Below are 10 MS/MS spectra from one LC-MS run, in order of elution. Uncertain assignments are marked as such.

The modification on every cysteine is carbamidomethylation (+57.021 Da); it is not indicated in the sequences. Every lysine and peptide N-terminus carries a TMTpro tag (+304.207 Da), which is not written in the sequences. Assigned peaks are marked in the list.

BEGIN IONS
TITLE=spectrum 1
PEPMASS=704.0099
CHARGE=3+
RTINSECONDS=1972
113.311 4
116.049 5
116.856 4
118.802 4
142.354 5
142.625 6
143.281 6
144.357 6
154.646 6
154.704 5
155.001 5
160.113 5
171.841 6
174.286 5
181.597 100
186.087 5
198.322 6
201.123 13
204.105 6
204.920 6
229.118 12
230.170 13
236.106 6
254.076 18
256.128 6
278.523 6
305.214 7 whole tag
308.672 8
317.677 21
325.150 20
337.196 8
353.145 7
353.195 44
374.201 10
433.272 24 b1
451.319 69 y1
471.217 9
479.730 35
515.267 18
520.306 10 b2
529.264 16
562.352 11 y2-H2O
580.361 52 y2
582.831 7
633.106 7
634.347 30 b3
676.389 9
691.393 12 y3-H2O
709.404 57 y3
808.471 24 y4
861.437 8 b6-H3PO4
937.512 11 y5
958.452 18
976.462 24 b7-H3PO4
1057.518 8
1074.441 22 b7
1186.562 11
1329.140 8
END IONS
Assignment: QSNAS(+79.97)SDVEVEEK - likely; QSNASS(+79.97)DVEVEEK - long shot
Localization is not certain.
Precursor neutral mass: 2109.008 Da

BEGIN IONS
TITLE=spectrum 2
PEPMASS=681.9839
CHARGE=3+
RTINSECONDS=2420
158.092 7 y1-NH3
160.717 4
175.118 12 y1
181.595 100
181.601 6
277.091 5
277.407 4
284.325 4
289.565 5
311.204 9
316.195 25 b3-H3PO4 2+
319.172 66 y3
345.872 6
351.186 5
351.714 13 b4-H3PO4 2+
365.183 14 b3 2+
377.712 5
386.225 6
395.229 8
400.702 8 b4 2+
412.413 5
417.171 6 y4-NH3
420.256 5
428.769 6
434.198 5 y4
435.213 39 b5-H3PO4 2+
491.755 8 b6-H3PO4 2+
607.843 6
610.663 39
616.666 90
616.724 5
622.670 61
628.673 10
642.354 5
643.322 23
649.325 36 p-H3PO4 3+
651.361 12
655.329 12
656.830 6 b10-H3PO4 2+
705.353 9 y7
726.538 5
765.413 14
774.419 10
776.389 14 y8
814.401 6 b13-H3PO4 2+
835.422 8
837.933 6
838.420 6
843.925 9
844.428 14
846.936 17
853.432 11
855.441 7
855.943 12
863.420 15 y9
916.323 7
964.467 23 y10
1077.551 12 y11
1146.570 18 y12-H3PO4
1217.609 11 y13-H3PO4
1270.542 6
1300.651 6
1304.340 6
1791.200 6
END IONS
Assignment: S(+79.97)RTAS(+79.97)LTSAASIDGSR - likely; SRT(+79.97)AS(+79.97)LTSAASIDGSR - long shot
Localization is not certain.
Precursor neutral mass: 2042.930 Da

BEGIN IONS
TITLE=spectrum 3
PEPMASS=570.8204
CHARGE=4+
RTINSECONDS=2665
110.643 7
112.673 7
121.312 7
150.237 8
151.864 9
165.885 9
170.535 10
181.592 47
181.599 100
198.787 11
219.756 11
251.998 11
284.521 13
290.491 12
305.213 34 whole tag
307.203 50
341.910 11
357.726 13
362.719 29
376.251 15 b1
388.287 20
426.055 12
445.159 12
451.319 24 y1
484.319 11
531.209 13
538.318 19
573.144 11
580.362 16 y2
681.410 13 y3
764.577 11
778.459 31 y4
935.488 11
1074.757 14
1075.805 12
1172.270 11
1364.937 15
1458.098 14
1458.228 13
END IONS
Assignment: AVS(+79.97)PTETKPTEK - likely; AVSPT(+79.97)ETKPTEK - long shot; AVSPTET(+79.97)KPTEK - long shot
Localization is not certain.
Precursor neutral mass: 2279.252 Da

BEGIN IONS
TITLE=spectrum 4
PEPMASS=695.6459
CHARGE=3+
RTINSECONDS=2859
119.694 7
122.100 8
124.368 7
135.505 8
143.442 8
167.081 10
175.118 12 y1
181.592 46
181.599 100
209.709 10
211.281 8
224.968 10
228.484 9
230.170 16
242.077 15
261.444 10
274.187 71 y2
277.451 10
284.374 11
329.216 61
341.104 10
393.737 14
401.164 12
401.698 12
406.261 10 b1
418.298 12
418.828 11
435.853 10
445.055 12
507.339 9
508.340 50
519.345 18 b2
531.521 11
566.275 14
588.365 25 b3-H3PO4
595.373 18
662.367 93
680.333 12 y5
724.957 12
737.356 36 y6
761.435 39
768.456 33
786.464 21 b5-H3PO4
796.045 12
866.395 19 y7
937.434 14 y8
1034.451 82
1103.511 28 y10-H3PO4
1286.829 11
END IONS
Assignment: TLS(+79.97)PTPS(+79.97)AEGYQDVR - very likely; TLSPT(+79.97)PS(+79.97)AEGYQDVR - long shot
Localization is not certain.
Modifications: phosphorylation on S3 and phosphorylation on S7 | Precursor neutral mass: 2083.916 Da

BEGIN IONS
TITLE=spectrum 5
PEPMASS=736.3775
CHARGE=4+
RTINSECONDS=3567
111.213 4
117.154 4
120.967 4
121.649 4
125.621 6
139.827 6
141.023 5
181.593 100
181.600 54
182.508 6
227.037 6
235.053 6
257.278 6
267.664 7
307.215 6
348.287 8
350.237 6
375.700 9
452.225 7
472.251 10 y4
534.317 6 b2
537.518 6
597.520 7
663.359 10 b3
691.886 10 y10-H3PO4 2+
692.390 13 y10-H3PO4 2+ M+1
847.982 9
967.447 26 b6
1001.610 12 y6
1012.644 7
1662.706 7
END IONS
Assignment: TQESCGIAPLTPSQS(+79.97)PKPEAR - likely; TQESCGIAPLTPS(+79.97)QSPKPEAR - long shot
Localization is not certain.
Precursor neutral mass: 2941.481 Da

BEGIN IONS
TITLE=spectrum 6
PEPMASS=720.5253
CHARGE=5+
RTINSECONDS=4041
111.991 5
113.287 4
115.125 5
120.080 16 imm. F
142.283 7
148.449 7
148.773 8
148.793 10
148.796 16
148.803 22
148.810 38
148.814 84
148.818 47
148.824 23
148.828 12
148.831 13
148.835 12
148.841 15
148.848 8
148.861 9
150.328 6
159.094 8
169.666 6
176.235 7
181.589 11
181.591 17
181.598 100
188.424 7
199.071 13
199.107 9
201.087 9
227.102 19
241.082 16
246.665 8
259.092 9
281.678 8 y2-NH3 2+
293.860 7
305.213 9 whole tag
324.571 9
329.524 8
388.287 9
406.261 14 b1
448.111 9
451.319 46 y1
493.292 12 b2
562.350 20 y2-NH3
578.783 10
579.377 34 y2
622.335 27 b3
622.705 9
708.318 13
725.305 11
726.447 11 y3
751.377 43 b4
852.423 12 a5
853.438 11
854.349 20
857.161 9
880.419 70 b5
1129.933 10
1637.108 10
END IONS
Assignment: TSEEEPEPS(+79.97)VSENEEVDAEEANSFQK - toss-up; TSEEEPEPSVSENEEVDAEEANS(+79.97)FQK - long shot; TSEEEPEPSVS(+79.97)ENEEVDAEEANSFQK - long shot
Localization is not certain.
Precursor neutral mass: 3597.590 Da

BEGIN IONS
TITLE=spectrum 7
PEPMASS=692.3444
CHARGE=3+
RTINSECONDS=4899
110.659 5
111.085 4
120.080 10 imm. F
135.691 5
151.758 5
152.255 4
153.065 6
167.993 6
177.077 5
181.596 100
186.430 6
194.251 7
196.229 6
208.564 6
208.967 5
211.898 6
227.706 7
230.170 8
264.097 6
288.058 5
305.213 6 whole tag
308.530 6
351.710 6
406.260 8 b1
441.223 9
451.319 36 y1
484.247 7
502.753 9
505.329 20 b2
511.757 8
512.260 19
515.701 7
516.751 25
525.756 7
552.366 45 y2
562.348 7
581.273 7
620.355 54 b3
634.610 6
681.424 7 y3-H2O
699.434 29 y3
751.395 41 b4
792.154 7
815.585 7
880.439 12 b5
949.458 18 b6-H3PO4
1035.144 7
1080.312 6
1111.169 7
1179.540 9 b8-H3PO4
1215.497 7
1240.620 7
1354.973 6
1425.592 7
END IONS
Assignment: TVDMES(+79.97)TEVFTK - likely; TVDMEST(+79.97)EVFTK - long shot
Localization is not certain.
Precursor neutral mass: 2074.011 Da

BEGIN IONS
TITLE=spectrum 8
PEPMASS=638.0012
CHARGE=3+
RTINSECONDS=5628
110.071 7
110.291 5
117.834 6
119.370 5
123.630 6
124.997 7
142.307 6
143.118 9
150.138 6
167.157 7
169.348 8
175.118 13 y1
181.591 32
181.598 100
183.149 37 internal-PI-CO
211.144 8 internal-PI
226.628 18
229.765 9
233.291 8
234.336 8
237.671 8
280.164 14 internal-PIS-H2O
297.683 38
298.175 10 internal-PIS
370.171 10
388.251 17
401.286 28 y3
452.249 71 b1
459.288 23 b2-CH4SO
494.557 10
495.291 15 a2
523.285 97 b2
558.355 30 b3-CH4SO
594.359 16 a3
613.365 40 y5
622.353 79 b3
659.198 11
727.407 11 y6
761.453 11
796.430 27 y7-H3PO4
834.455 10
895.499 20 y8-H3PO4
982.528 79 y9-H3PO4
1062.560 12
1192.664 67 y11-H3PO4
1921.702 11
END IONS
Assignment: M(+15.99)AVPISVS(+79.97)NPDLLR - near certain
Modifications: oxidation on M1 and phosphorylation on S8 | Precursor neutral mass: 1910.982 Da

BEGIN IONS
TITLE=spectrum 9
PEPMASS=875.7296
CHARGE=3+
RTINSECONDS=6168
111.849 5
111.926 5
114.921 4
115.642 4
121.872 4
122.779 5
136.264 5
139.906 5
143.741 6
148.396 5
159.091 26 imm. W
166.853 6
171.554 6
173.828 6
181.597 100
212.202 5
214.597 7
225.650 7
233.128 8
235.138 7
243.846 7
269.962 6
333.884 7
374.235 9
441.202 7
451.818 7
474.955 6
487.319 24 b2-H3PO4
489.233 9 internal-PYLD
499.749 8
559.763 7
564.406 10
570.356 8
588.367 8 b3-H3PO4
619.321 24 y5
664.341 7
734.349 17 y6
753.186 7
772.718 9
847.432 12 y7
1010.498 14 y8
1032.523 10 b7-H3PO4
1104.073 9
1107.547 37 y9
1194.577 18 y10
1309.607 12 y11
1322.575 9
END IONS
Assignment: S(+79.97)LTNQSDWDSPYLDMELAR - very likely
Modifications: phosphorylation on S1 | Precursor neutral mass: 2624.167 Da

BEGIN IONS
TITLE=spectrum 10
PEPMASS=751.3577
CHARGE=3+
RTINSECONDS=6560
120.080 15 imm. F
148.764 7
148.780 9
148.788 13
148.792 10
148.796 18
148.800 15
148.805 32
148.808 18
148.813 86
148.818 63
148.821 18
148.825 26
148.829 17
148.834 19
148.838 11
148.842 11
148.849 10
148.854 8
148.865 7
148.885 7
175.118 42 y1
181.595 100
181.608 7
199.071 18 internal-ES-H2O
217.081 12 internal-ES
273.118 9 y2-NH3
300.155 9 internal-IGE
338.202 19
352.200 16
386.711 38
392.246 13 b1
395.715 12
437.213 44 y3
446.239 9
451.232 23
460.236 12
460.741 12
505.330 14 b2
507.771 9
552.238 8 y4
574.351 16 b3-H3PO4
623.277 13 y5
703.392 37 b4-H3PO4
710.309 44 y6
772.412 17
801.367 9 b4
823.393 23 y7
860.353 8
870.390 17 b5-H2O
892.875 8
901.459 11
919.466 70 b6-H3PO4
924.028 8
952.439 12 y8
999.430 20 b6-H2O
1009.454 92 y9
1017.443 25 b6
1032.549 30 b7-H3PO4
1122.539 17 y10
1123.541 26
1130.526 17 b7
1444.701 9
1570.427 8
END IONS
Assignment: SLS(+79.97)ESELIGELSADFDR - near certain
Modifications: phosphorylation on S3 | Precursor neutral mass: 2251.051 Da

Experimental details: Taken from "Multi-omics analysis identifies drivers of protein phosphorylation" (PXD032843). Taxonomy: Mus musculus. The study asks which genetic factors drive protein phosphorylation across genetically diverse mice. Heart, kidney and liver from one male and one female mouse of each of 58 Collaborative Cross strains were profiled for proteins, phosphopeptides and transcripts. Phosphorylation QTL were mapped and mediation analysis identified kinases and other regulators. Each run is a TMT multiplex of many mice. Sample details: strain: Collaborative Cross strains (mixed in multiplex); material: heart; treatment: fasted 6 hours; extract: Fe-NTA phosphopeptide enrichment; multiplexed samples: male and female mice of 58 Collaborative Cross strains plus pooled reference. Digested with trypsin. Fragmentation method: HCD.